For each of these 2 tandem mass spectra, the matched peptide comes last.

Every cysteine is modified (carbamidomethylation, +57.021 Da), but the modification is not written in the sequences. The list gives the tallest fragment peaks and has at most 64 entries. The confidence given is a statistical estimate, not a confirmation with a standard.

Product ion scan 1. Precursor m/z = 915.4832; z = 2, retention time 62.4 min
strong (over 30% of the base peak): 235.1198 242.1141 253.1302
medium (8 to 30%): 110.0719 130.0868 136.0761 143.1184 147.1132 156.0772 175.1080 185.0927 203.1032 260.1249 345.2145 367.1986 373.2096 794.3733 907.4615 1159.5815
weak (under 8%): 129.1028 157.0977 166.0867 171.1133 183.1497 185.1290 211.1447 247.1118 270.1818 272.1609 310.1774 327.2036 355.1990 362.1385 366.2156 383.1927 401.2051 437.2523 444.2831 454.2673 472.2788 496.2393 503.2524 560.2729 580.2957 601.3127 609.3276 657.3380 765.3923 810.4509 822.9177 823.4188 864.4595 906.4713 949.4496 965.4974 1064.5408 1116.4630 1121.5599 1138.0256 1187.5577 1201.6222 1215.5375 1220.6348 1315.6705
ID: LASELNHVQEVLEGYK selected as M+1 (strong)
Elemental formula: C81H129N21O27
Explained intensity: 26%
Neutral mass: 1828.952 Da (M+1 peak)
Matched peaks: [(110.0719, "imm H"), (129.1028, "y1-H2O"), (130.0868, "y1-NH3"), (136.0761, "imm Y"), (147.1132, "y1"), (185.1290, "b2"), (272.1609, "b3"), (310.1774, "y2"), (367.1986, "y3"), (373.2096, "a4"), (383.1927, "b4-H2O"), (401.2051, "b4"), (496.2393, "y4"), (601.3127, "y10++"), (609.3276, "y5"), (765.3923, "b7"), (822.9177, "y14++"), (823.4188, "y14++ isotope"), (864.4595, "b8"), (906.4713, "precursor-NH3++"), (965.4974, "y8"), (1121.5599, "b10"), (1201.6222, "y10"), (1220.6348, "b11"), (1315.6705, "y11")]

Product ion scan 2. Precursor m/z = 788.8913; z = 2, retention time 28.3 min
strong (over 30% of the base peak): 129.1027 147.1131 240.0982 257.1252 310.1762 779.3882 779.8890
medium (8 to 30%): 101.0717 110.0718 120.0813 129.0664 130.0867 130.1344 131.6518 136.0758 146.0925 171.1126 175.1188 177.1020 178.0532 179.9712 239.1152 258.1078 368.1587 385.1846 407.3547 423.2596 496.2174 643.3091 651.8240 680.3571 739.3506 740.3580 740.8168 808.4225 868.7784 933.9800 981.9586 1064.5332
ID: QQQQQQQEQLYK (very strong)
Elemental formula: C66H105N21O24
Explained intensity: 64%
Species: Homo sapiens
Neutral mass: 1575.768 Da
Matched peaks: [(101.0717, "a1"), (129.1027, "y1-H2O"), (130.0867, "y1-NH3"), (136.0758, "imm Y"), (147.1131, "y1"), (239.1152, "b2-H2O"), (240.0982, "b2-NH3"), (257.1252, "b2"), (258.1078, "int QE"), (310.1762, "y2"), (368.1587, "b3-NH3"), (385.1846, "b3"), (423.2596, "y3"), (496.2174, "b4-NH3"), (651.8240, "y10-H2O++"), (680.3571, "y5"), (779.8890, "precursor-H2O++"), (808.4225, "y6"), (1064.5332, "y8")]

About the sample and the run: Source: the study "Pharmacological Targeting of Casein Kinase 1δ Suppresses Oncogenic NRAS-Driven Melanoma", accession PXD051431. The sample under study is from Homo sapiens. Proteins were cut into peptides with trypsin. Spectra from Q Exactive, fragmentation method HCD.